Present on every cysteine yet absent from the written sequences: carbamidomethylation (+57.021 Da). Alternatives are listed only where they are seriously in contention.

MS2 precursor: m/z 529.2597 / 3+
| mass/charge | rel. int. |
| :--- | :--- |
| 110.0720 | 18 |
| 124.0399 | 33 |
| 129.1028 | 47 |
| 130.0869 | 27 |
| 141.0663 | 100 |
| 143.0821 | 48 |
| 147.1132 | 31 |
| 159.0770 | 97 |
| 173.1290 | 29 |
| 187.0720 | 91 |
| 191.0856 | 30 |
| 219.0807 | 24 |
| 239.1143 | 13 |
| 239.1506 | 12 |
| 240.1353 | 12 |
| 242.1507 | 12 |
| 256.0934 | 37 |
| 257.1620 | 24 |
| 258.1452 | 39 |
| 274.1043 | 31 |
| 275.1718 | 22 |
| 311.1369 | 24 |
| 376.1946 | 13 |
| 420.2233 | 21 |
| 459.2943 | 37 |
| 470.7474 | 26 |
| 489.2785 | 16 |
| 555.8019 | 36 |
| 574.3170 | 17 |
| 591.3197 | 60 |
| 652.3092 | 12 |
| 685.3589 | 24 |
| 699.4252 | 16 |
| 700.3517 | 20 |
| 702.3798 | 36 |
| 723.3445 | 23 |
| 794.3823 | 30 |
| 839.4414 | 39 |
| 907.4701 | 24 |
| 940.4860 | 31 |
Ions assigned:
ion	m/z
a2	159.0770
b2	187.0720
y11^2	591.3197
y1-18	129.1028
y2-17	258.1452
y7	839.4414
y4	459.2943
b3-18	256.0934
y6	702.3798
y10^2	555.8019
b3	274.1043
y8	940.4860
y1	147.1132
SM-28 internal	191.0856
y1-17	130.0869
y8^2	470.7474
y6-17	685.3589
y2-18	257.1620
SM internal	219.0807
y2	275.1718
y7^2	420.2233
y13^2	700.3517
immonium H	110.0720
y5	574.3170
TH internal	239.1143
LQ internal	242.1507
Top hit: GESMAGLTHQDALQK [near certain]
Molecular formula: C65H108N20O24S
Mass error: +0.4 ppm
Matched intensity: 69%
From protein: Pro-interleukin-16 (IL16, Q14005)
Protein positions: 272-286
Organism: Homo sapiens
Neutral mass: 1584.757 Da
Residues whose order the peaks leave open: G1-E2, G6-L7, A12-L13

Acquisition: The material is from Homo sapiens. Which fragmentation method? HCD.